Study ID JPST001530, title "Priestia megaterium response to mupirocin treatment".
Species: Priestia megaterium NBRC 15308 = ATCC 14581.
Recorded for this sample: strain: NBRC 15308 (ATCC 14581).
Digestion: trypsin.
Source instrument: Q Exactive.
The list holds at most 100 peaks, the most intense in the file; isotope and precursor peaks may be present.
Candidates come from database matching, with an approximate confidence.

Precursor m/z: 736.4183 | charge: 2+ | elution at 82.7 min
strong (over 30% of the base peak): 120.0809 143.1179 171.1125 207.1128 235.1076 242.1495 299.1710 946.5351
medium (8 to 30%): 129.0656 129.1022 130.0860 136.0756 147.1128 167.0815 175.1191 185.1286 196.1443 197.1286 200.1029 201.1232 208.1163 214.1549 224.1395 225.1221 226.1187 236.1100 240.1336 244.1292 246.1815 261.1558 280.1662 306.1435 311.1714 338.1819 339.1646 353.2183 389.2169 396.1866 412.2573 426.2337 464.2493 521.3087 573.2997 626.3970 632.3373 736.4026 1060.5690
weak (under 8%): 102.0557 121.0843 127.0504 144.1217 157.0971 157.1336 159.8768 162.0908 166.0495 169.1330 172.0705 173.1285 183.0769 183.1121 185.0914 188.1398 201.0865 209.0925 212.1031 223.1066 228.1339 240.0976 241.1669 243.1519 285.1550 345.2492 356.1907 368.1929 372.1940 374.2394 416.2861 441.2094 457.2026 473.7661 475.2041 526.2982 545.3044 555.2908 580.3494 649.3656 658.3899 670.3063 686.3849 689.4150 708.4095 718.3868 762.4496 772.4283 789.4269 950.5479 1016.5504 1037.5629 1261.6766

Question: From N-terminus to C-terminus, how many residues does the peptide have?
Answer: It has 13 residues.

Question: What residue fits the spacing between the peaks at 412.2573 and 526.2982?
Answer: Gap 114.0409: asparagine (N), residue mass 114.0429.

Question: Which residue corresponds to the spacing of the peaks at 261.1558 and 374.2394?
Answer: The spacing comes out at 113.0836. That corresponds to leucine or isoleucine (L/I), residue mass 113.0841.

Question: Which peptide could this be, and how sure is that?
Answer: GIQLNPSIQFLNK
P(correct): 0.99
Alternatives: none found

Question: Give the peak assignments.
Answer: 120.0809 is immonium F | 121.0843 is immonium F 13C | 129.1022 is y1-H2O | 130.0860 is y1-NH3 | 143.1179 is a2 | 144.1217 is a2 13C | 147.1128 is y1 | 171.1125 is b2 | 244.1292 is y2-NH3 | 261.1558 is y2 | 299.1710 is b3 | 356.1907 is int QLN | 374.2394 is y3 | 389.2169 is int IQF | 412.2573 is b4 | 426.2337 is int PSIQ | 473.7661 is y8++ | 521.3087 is y4 | 526.2982 is b5 | 573.2997 is int PSIQF | 632.3373 is y5-NH3 | 649.3656 is y5 | 686.3849 is int PSIQFL | 762.4496 is y6 | 946.5351 is y8 | 1060.5690 is y9

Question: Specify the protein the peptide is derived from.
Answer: HTH-type transcriptional regulator sinR (sinR, A0A0B6APW5), residues 38 to 50.